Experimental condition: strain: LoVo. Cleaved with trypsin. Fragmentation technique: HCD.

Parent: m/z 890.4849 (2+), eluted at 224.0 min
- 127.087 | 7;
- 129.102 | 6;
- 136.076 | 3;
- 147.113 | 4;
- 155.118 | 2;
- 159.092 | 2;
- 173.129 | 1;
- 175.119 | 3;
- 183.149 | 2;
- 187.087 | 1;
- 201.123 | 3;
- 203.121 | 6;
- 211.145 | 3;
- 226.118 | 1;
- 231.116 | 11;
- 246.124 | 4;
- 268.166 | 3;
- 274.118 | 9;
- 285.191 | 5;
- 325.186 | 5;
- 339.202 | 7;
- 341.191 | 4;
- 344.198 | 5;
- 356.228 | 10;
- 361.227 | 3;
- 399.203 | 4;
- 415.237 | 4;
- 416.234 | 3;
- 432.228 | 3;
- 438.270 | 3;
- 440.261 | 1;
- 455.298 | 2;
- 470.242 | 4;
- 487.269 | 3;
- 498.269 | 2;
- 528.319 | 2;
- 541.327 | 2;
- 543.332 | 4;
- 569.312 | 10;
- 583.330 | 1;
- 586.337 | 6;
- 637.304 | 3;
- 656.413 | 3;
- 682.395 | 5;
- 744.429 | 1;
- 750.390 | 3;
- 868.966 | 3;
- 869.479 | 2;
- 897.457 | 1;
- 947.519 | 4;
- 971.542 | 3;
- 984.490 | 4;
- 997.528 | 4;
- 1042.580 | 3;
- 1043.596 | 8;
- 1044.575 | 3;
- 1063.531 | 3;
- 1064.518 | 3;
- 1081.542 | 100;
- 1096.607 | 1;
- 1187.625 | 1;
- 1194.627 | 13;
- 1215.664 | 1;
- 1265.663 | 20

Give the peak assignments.
175.119 [y1 +R], 637.304 [y5], 750.390 [y6 +L], 897.457 [y7 +F], 984.490 [y8 +S], 1081.542 [y9 +P], 1194.627 [y10 +I], 1265.663 [y11 +A], 274.118 [b2 +(carb)-VM], 586.337 [b5 +LKA], 1063.531 [y9-H2O], 1064.518 [y9-NH3], 498.269 [b4-NH3], 569.312 [b5-NH3], 682.395 [b6-NH3], 246.124 [a2], 183.149 [IP-CO internal], 211.145 [IP internal]

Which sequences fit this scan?
(carb)-VMLKAIPSFLNSFNR (very strong, 98%)

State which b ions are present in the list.
b2 and b5.

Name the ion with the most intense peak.
The annotation at m/z 1081.542 is y9, which stands for the last 9 residues (PSFLNSFNR), charge 1+.